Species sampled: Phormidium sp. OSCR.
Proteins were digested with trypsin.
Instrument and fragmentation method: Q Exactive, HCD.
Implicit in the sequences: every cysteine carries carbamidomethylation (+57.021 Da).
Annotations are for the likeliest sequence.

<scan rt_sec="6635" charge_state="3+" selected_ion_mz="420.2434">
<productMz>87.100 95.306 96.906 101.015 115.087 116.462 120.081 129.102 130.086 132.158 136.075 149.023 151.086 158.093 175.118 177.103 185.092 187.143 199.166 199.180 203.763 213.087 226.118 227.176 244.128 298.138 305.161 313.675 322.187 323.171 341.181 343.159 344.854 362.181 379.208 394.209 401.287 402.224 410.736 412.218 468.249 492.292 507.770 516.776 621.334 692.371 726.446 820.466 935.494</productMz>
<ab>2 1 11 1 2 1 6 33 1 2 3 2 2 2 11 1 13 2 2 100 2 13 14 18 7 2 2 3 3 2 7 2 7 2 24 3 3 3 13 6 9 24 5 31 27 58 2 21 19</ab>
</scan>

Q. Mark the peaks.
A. 120.081: Imm-F | 158.093: y1-NH3 | 175.118: y1 | 185.092: internal-PD-CO | 199.180: a2 | 213.087: internal-PD | 227.176: b2 | 244.128: internal-DK | 305.161: y2-NH3 | 322.187: y2 | 341.181: internal-PDK | 344.854: y9+++ | 362.181: y3-NH3 | 379.208: y3 | 402.224: y7-NH3++ | 410.736: y7++ | 412.218: internal-PDKA | 468.249: y8++ | 492.292: y4 | 507.770: y9-H2O++ | 516.776: y9++ | 621.334: y5 | 692.371: y6 | 820.466: y7 | 935.494: y8

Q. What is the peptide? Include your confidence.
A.
#1 LIPDKAELGFR 0.99